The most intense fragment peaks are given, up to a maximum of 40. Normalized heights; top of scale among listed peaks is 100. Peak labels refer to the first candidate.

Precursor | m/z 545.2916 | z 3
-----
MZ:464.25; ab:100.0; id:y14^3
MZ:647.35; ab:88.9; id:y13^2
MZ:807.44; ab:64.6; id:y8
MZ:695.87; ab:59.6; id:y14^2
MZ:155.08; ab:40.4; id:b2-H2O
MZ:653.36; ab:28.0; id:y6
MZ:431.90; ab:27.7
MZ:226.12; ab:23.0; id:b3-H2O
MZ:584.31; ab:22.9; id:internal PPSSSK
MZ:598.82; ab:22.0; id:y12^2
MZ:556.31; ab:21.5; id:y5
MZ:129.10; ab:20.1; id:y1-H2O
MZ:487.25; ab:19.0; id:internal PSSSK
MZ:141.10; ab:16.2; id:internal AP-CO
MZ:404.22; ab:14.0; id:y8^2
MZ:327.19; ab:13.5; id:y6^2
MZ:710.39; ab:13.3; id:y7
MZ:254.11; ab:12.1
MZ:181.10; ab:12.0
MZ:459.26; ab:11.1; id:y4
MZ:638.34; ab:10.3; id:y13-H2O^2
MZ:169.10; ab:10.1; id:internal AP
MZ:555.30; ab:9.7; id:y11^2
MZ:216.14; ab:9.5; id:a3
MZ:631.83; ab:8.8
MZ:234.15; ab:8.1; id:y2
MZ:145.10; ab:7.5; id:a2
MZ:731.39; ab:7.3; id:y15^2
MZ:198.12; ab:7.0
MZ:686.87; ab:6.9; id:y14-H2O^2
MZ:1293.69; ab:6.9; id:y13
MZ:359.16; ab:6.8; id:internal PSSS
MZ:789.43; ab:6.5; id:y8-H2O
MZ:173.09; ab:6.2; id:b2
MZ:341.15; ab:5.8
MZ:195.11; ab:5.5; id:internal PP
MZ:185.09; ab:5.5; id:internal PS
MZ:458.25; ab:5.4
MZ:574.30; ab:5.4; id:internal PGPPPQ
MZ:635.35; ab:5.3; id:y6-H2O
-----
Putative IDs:
1) ATAPPSSSKPGPPPQSK	very high, 99%
Modified residues: none | Elemental formula: C71H116N20O24 | Calculated monoisotopic mass: 1632.8471 Da | Precursor error: +3.6 ppm | Explained intensity: 90% | Bond coverage: 11 of 16 | Protein: Serine/threonine-protein kinase PAK 6 (PAK6, Q9NQU5) | Location: 270-286 | Observed mass: 1632.853 Da

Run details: Source species: Homo sapiens. Which fragmentation method? HCD.